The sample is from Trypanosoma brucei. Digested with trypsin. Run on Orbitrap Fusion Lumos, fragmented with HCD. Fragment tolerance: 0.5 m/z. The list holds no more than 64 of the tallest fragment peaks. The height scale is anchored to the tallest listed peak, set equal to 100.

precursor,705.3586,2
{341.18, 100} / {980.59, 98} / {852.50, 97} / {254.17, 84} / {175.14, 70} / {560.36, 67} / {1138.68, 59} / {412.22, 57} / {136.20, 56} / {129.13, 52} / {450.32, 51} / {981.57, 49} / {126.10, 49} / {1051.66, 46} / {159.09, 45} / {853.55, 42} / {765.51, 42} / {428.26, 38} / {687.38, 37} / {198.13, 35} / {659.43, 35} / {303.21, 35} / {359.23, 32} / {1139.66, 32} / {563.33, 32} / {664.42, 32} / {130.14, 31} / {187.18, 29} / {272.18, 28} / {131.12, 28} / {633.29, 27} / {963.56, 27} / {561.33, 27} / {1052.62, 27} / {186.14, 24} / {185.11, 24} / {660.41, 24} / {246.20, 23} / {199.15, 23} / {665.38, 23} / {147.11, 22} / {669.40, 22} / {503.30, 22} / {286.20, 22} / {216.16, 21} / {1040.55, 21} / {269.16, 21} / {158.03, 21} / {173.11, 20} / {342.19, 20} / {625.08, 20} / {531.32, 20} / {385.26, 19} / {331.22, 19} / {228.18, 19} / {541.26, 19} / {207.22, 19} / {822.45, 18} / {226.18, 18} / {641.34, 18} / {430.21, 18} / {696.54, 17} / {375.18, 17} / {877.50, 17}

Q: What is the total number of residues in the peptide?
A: 12 amino acid residues.

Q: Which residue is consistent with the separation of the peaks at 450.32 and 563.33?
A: gap=113.01; residue=leucine or isoleucine (L/I); residue mass=113.08

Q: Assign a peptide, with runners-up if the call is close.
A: (ac)-TQSAQSTTLFQR
How sure: high
Other contenders: none close

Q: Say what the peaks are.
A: 175.14 is y1, 303.21 is y2, 450.32 is y3, 563.33 is y4, 664.42 is y5, 765.51 is y6, 852.50 is y7, 980.59 is y8, 1051.66 is y9, 1138.68 is y10, 272.18 is b2, 359.23 is b3, 430.21 is b4, 286.20 is y2-NH3, 963.56 is y8-NH3, 625.08 is y11-H2O++, 254.17 is b2-H2O, 341.18 is b3-H2O, 412.22 is b4-H2O, 541.26 is b5-NH3, 331.22 is a3, 696.54 is precursor-H2O++, 853.55 is y7 iso1, 981.57 is y8 iso1, 1052.62 is y9 iso1, 1139.66 is y10 iso1

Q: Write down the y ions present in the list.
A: y1, y2, y3, y4, y5, y6, y7, y8, y9 and y10.

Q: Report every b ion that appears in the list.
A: b2, b3 and b4.

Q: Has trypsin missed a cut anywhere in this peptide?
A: No, none.